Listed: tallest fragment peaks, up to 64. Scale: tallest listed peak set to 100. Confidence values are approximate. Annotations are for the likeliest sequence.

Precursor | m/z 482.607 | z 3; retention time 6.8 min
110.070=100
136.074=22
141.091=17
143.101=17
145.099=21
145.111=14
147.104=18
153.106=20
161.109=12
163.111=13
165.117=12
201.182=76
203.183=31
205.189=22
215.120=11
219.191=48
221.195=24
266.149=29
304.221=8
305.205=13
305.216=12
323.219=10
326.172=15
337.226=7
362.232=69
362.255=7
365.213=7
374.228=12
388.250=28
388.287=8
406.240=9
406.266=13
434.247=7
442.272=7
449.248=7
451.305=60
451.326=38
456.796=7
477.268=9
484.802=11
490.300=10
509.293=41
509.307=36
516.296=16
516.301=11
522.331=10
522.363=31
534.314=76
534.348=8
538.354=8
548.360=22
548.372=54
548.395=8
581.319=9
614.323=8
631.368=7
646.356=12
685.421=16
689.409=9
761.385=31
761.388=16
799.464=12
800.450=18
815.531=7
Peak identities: y1+ +K[iTRAQ8plex] = 451.326; y2+ +A = 522.363; y3+ +Y = 685.421; y4+ +D = 800.450; b1+ +[iTRAQ8plex]-G = 362.232; b2+ +F = 509.307; b3+ +H = 646.356; b4+ +D = 761.388; immonium H = 110.070; immonium Y = 136.074; cleaved tag = 305.216
Top candidate: [iTRAQ8plex]-GFHDYAK[iTRAQ8plex] (firm, 99%)
Mods: an iTRAQ 8-plex tag on the N-terminus and an iTRAQ 8-plex tag on K7; Bond coverage: 6 of 6; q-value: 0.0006; Source protein: Galactokinase (Ahy_A01g001101, A0A445EM30); Residues: 133-139; Organism: Arachis hypogaea; Residues the ladder does not order: none

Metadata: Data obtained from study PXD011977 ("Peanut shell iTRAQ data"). The analysed material came from Arachis hypogaea. The sample: run type: fraction series; material: shell; extract: high-pH reversed-phase peptide fraction; itraq channels: mixed treatment conditions. Digestion: trypsin. The data come from TripleTOF 5600.